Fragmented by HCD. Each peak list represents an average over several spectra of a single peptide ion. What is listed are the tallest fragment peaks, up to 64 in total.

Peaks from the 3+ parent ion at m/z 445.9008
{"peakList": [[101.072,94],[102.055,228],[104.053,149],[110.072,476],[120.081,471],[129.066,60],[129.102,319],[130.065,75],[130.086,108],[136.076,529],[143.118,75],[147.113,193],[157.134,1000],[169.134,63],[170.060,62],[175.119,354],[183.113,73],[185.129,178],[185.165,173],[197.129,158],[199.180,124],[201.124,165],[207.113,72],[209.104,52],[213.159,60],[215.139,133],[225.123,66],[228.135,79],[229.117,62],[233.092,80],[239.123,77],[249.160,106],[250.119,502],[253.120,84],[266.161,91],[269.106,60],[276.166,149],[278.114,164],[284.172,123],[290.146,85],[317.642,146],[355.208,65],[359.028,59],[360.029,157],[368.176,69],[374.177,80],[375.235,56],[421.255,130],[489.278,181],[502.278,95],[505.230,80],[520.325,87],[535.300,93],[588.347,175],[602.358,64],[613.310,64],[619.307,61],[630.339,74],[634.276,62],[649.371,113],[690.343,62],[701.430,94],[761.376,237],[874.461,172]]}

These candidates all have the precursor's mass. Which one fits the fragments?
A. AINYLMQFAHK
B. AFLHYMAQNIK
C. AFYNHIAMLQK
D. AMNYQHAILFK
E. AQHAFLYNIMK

Answer: A

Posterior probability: 99%
Annotated peaks: a2 at 157.13, imm Y at 136.08, internal-NY-28 at 250.12, imm H at 110.07, imm F at 120.08, y1-18 at 129.10, y6 at 761.38, y1 at 147.11, b2 at 185.13, y7 at 874.46, internal-NY at 278.11, imm M at 104.05, y2 at 284.17, y1-17 at 130.09, y4 at 502.28, imm Q at 101.07, y2-18 at 266.16, internal-IN at 228.14, y5 at 630.34, y3 at 355.21, y5-17 at 613.31, internal-AH at 209.10